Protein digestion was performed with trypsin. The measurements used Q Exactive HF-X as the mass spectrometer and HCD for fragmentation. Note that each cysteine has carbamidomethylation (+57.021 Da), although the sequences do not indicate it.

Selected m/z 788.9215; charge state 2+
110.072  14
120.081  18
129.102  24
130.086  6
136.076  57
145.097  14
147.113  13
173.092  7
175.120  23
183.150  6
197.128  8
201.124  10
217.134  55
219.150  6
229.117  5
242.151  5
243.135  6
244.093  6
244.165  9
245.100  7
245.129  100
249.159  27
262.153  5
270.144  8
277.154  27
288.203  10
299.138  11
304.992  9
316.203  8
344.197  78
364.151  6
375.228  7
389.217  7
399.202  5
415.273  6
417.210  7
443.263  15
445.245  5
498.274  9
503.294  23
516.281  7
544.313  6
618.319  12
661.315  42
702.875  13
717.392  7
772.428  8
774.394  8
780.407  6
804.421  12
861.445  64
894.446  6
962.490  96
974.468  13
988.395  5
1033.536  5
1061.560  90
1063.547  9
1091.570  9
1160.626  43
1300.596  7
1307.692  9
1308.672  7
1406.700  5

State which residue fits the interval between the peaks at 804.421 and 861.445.
The gap is 57.024, which matches glycine (G), residue mass 57.021.

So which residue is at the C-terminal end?
R = arginine.

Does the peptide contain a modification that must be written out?
No, nothing to report.

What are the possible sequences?
  TAPFVVTGSVDQSIR, secure

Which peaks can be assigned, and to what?
245.129 (internal PF); 962.490 (y9); 1061.560 (y10); 344.197 (internal PFV); 861.445 (y8); 217.134 (internal PF-CO); 1160.626 (y11); 503.294 (y4); 175.120 (y1); 120.081 (immonium F); 443.263 (internal PFVV); 145.097 (a2); 702.875 (y13 2+); 804.421 (y7); 618.319 (y5); 201.124 (internal VT); 288.203 (y2); 1307.692 (y12); 498.274 (b5-H2O); 270.144 (b3); 516.281 (b5); 417.210 (b4); 389.217 (a4); 717.392 (y6); 173.092 (b2); 780.407 (prec-NH3 2+); 544.313 (internal PFVVT); 244.093 (internal DQ); 242.151 (a3); 399.202 (b4-H2O)

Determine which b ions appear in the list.
b2, b3, b4 and b5.

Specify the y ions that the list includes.
y1, y2, y4, y5, y6, y7, y8, y9, y10, y11, y12 and y13.

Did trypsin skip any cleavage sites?
No, none.

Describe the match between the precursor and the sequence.
Error +1.8 ppm vs. calculated m/z 788.9201.